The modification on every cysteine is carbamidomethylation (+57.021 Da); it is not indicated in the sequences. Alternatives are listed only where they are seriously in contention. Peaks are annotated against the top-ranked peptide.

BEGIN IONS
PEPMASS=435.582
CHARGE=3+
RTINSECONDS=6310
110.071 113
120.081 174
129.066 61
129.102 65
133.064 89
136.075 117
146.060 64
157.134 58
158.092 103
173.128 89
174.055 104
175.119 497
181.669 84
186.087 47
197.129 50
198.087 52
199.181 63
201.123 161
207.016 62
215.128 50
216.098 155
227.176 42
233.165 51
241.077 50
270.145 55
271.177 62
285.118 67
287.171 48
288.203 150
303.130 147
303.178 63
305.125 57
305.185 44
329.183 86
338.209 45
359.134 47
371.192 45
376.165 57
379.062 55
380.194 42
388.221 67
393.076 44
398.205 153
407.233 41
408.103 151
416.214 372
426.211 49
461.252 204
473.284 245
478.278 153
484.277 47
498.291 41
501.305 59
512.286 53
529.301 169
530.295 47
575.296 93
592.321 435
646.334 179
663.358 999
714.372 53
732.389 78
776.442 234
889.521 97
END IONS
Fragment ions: {"y1": 175.119, "y2": 288.203, "y3": 478.278, "y4": 592.321, "y5": 663.358, "y6": 776.442, "y7": 889.521, "b2": 201.123, "b4": 416.214, "b5": 529.301, "y1-NH3": 158.092, "y2-NH3": 271.177, "y3-NH3": 461.252, "y4-NH3": 575.296, "y5-NH3": 646.334, "b3-H2O": 270.145, "b4-H2O": 398.205, "a2": 173.128, "a4": 388.221, "a5": 501.305, "internal-AN": 186.087, "internal-SQ-H2O": 198.087, "internal-LL-CO": 199.181, "internal-SQ": 216.098, "internal-LL": 227.176, "internal-SSQ-H2O": 285.118, "internal-SSQ": 303.130, "internal-NW[Trp->Kynurenin]": 305.125, "internal-SQL": 329.183, "internal-ANW[Trp->Kynurenin]": 376.165}
Candidates:
1) ISSQLLANW[Trp->Kynurenin]LR [fairly high]
Chemical formula: C58H97N17O17
Monoisotopic mass: 1303.7248 Da
Share of listed intensity explained: 68%
Bonds covered: 8 of 10
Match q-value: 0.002
From protein: Malate synthase G (glcB, P9WK17)
Taxon: Mycobacterium tuberculosis
Neutral mass: 1303.724 Da

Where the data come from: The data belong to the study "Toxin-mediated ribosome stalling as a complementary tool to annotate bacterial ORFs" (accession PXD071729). Organism(s): Mycobacterium tuberculosis H37Rv. Digestion enzyme: trypsin. Data acquired on Orbitrap Eclipse.